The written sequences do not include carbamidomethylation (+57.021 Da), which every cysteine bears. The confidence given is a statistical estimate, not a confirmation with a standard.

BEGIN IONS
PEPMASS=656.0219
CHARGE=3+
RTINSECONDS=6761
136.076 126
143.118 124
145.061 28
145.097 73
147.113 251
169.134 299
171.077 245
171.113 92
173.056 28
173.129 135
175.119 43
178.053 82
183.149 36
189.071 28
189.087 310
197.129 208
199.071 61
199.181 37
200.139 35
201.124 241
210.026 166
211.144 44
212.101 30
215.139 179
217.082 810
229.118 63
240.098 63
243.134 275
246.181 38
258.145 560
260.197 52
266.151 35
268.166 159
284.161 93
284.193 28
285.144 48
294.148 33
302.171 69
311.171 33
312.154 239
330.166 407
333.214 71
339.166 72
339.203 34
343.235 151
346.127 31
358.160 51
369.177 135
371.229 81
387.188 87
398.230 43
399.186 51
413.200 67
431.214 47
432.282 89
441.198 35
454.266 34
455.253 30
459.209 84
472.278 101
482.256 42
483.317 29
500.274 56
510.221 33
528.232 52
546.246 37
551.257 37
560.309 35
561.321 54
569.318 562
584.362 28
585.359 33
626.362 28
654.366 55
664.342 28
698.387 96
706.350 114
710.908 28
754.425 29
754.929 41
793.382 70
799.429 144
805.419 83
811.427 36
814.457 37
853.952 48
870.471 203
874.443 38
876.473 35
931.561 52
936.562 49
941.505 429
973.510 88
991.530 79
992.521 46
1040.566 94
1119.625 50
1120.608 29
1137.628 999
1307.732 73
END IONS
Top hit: TDLESLGLPVAATHEVSVK
Assignment confidence: 99%
Could also be: none close
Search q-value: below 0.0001 | From protein: G domain-containing protein (LtaPh_2504800, A0A640KJA2) | Neutral mass: 1965.044 Da | Residues whose order the peaks leave open: T1-D2, G7-L8
Annotated peaks: y_1 147.11, y_2 246.18, y_3 333.21, y_4 432.28, y_5 561.32, y_6 698.39, y_7 799.43, y_8 870.47, y_9 941.51, y_10 1040.57, y_11 1137.63, y_11^2+ 569.32, y_13 1307.73, y_13^2+ 654.37, y_14^2+ 710.91, y_15^2+ 754.43, b_2 217.08, b_3 330.17, b_4 459.21, b_5 546.25, y_11-18 1119.63, y_11-17 1120.61, y_11-18^2+ 560.31, b_2-18 199.07, b_3-18 312.15, b_4-18 441.20, b_5-18 528.23, b_8-18 811.43, a_2 189.09, a_3 302.17, a_4 431.21, int. LG-28 143.12, int. PV-28 169.13, int. LG 171.11, int. SL-28 173.13, int. LP-28 183.15, int. PV 197.13, int. SL 201.12, int. LP 211.14, int. LE-28 215.14, int. DL 229.12, int. LE 243.13, int. SLG 258.15, int. GLP 268.17, int. PVAA 339.20, int. DLE 358.16, int. SLGL 371.23, int. ESLG 387.19, y_15^2+ M+1 754.93

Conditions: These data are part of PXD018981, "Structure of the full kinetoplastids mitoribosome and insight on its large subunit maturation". Species listed for the study: Leishmania tarentolae and Trypanosoma cruzi cruzi. Digestion: trypsin. Instrument = Q Exactive; fragmentation = HCD.